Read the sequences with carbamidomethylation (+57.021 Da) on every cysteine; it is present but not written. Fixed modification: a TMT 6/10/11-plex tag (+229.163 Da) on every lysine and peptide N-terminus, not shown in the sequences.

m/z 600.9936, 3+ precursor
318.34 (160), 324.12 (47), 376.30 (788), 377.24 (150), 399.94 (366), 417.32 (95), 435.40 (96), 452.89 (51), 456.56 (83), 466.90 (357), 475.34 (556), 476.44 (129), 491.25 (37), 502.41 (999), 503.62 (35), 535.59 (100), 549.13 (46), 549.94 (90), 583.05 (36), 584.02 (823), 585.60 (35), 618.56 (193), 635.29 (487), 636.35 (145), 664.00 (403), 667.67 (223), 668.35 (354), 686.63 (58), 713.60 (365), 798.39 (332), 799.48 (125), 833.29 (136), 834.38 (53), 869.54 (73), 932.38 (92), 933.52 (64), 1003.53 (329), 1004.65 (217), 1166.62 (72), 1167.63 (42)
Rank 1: LIDDM[+15.9949]VAYCVK
Chance of being right: 0.99
Intensity explained: 88%
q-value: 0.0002
Protein match: Isocitrate dehydrogenase [NADP] (PAPYR_1538, A0ABQ8USP9)
Protein positions: 251-261
Organism: Paratrimastix pyriformis
Neutral mass: 1799.959 Da
Residues whose order the peaks leave open: L1-M5
Fragment assignments: 318.34 [y3++], 376.30 [y1], 377.24 [y1 isotope], 399.94 [y4++], 417.32 [b5++], 435.40 [y5++], 466.90 [b6++], 475.34 [y2], 476.44 [y2 isotope], 502.41 [b7++], 584.02 [b8++], 635.29 [y3], 636.35 [y3 isotope], 664.00 [b9++], 668.35 [b4-H2O], 713.60 [b10++], 798.39 [y4], 799.48 [y4 isotope], 833.29 [b5], 834.38 [b5 isotope], 869.54 [y5], 932.38 [b6], 933.52 [b6 isotope], 1003.53 [b7], 1004.65 [b7 isotope], 1166.62 [b8], 1167.63 [b8 isotope]

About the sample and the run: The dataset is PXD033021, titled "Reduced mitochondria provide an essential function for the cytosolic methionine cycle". This sample is of Paratrimastix pyriformis origin. Proteolytic enzyme: trypsin. Which instrument and fragmentation? Orbitrap Fusion and CID. Fragment masses are of low resolution, good to about 0.5 m/z.